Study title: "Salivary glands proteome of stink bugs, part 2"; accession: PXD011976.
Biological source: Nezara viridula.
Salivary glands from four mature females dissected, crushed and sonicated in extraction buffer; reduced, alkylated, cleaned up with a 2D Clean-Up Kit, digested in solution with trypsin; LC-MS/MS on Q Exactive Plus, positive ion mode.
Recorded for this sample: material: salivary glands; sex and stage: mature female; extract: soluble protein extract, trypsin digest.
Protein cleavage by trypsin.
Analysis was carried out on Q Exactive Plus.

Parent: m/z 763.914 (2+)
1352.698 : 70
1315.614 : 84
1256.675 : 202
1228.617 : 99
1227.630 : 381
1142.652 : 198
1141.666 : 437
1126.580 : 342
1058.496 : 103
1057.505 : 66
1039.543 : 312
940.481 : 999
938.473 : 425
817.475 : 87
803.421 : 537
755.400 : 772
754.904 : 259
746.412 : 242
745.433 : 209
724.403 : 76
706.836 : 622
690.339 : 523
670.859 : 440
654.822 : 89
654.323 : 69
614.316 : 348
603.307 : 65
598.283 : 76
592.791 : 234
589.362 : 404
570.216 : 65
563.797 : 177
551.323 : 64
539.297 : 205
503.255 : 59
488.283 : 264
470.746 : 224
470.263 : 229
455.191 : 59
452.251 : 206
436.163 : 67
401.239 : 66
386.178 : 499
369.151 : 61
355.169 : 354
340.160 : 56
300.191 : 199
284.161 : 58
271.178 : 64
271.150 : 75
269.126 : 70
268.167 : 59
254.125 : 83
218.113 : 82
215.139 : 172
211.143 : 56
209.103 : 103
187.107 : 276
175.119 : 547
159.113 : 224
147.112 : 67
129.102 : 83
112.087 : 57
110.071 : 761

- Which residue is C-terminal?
  Arginine [R].

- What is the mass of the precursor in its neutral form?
  Multiplying (m/z − 1.00728) by 2 gives a neutral mass of 1525.813 Da.

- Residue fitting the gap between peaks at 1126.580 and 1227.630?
  Gap of 101.050 observed, consistent with residue mass 101.048 for threonine (T).

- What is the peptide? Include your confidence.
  {"SVITSVHLSDEALR": "99%"}

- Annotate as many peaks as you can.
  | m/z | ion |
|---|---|
| 175.12 | y1 |
| 488.28 | y4 |
| 603.31 | y5 |
| 690.34 | y6 |
| 803.42 | y7 |
| 940.48 | y8 |
| 470.75 | y8 2+ |
| 1126.58 | y10 |
| 563.80 | y10 2+ |
| 1227.63 | y11 |
| 614.32 | y11 2+ |
| 670.86 | y12 2+ |
| 187.11 | b2 |
| 300.19 | b3 |
| 401.24 | b4 |
| 724.40 | b7 |
| 1039.54 | b10 |
| 1352.70 | b13 |
| 271.18 | y2-NH3 |
| 470.26 | b5-H2O |
| 159.11 | a2 |
| 754.90 | precursor-H2O 2+ |
| 755.40 | precursor-NH3 2+ |
| 215.14 | int. IT |
| 110.07 | H immonium |
| 112.09 | R-NH3 immonium |

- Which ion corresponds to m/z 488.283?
  That's y4 at m/z 488.283, in other words the last 4 residues (EALR), charge 1+.

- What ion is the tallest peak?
  The ion y8 gives the peak at m/z 940.481; it corresponds to the last 8 residues (HLSDEALR), charge 1+.